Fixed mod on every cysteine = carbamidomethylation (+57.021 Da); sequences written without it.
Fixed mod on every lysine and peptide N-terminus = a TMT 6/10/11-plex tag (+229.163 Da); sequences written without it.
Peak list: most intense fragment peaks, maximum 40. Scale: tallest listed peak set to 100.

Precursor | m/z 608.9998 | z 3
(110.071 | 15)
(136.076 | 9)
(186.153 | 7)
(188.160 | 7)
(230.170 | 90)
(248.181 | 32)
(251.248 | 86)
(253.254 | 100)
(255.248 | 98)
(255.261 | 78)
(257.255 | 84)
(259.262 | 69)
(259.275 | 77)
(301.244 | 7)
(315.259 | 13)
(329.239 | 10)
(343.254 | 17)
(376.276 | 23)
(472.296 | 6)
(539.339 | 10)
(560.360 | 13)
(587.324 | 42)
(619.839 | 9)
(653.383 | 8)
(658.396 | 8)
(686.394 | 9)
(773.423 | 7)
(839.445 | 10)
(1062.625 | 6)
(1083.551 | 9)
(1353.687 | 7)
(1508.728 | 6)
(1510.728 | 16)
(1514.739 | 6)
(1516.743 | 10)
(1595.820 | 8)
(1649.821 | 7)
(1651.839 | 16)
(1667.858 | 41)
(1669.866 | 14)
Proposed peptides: {"LEDVSGRGENYK": "99%"}
Modified residues: only the fixed ones; Molecular formula: C73[13C]8H131N19[15N]2O26; Error: -0.4 ppm; Backbone bonds with an ion: 9 of 11; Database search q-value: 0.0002; Precursor neutral mass: 1823.978 Da
Peak assignments:
136.076,imm. Y
230.170,tag ion
315.259,a1+
343.254,b1+
376.276,y1+
472.296,b2+
539.339,y2+
587.324,b3+
619.839,y9++
653.383,y3+
658.396,a4+
686.394,b4+
773.423,b5+
839.445,y5+
1353.687,y10+

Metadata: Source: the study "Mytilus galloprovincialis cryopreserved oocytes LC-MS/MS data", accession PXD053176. In terms of species, the sample is from Mytilus galloprovincialis. Experimental condition: material: oocytes; multiplexed conditions: seawater control, DMSO 1.5 M, ethylene glycol 1.5 M, each cryoprotectant with flash freezing or monitored slow freezing; fraction: 5. For digestion, trypsin was used. Recorded on LTQ Orbitrap Elite.